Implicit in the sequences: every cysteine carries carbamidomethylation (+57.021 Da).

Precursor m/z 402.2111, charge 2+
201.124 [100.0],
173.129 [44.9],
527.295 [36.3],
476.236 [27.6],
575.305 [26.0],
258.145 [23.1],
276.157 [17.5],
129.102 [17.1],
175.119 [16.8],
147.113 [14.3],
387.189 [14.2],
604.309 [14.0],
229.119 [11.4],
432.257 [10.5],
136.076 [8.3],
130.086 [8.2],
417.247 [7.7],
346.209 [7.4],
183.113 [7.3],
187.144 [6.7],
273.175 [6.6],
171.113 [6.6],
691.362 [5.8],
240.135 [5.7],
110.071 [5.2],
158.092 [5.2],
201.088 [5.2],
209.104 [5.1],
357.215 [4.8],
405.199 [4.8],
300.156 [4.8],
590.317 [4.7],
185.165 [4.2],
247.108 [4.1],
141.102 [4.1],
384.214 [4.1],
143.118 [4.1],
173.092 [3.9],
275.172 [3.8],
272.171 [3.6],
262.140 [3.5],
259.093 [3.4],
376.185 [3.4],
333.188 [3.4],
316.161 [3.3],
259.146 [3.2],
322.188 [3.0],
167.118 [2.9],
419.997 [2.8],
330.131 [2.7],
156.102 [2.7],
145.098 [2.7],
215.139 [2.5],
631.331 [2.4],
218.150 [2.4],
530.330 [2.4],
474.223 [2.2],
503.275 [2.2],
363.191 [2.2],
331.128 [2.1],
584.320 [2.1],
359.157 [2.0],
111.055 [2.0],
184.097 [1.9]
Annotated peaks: 129.102 [y1-H2O], 130.086 [y1-NH3], 143.118 [int. VA-CO], 147.113 [y1], 171.113 [int. VA], 173.092 [int. AE-CO], 201.088 [int. AE], 201.124 [a2], 229.119 [b2], 258.145 [y2-H2O], 259.093 [int. EE], 276.157 [y2], 300.156 [int. VAE], 330.131 [int. AEE], 387.189 [y3-H2O], 405.199 [y3], 476.236 [y4], 575.305 [y5]
Sequence: DLVAEEK
ID confidence: high, 99%
Runners-up: none
Mods: none
Elemental formula: C34H58N8O14
Explained intensity: 51%
Protein match: Uncharacterized protein Rv0898c (Rv0898c, P9WKP5)

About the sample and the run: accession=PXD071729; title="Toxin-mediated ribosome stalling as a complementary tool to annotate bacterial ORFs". Sample species: Mycobacterium tuberculosis H37Rv. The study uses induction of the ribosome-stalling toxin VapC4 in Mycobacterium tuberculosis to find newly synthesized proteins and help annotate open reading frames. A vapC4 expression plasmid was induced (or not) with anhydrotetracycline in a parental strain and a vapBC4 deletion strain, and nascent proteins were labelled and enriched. Digested with trypsin. Acquisition instrument: Orbitrap Eclipse.